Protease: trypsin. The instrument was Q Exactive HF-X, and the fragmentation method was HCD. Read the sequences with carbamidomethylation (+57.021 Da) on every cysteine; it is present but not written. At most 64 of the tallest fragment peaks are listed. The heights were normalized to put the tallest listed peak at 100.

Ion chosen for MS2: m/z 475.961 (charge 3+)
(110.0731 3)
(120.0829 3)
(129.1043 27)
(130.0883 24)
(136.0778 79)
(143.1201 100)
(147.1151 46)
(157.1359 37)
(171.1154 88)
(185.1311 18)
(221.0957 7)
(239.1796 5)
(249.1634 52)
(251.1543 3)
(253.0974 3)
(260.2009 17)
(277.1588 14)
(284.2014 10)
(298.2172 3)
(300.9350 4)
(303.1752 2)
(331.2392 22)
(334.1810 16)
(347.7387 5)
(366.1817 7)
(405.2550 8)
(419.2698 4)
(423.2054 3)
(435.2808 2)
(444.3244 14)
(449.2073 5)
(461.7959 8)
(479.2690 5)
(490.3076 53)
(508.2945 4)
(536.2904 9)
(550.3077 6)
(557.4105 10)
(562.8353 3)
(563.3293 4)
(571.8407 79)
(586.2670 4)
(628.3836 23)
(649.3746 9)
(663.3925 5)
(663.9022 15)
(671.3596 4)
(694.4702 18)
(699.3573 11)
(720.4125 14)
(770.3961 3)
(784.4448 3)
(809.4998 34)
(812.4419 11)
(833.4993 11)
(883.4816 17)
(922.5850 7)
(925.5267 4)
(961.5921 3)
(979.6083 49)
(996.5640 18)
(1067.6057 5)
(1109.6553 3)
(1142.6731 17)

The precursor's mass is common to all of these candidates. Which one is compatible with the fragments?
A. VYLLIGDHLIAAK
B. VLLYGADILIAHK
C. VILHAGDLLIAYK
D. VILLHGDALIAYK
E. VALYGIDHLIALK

Select E (VALYGIDHLIALK). Matched b and y fragment ions: 2 for A, 7 for B, 2 for C, 2 for D and 19 for E.

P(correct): 0.99
Peak assignments: 147.1151 [y1]; 260.2009 [y2]; 331.2392 [y3]; 444.3244 [y4]; 557.4105 [y5]; 694.4702 [y6]; 347.7387 [y6^2]; 809.4998 [y7]; 405.2550 [y7^2]; 922.5850 [y8]; 461.7959 [y8^2]; 979.6083 [y9]; 490.3076 [y9^2]; 1142.6731 [y10]; 571.8407 [y10^2]; 628.3836 [y11^2]; 663.9022 [y12^2]; 171.1154 [b2]; 284.2014 [b3]; 129.1043 [y1-H2O]; 130.0883 [y1-NH3]; 961.5921 [y9-H2O]; 562.8353 [y10-H2O^2]; 563.3293 [y10-NH3^2]; 143.1201 [a2]; 157.1359 [int. AL-CO]; 185.1311 [int. AL]; 221.0957 [int. YG]; 249.1634 [int. LY-CO]; 251.1543 [int. HL]; 253.0974 [int. DH]; 277.1588 [int. LY]; 298.2172 [int. LIA]; 334.1810 [int. LYG]; 366.1817 [int. IDH]; 423.2054 [int. GIDH]; 435.2808 [int. HLIA]; 449.2073 [int. YGID]; 479.2690 [int. IDHL]; 110.0731 [imm(H)]; 136.0778 [imm(Y)]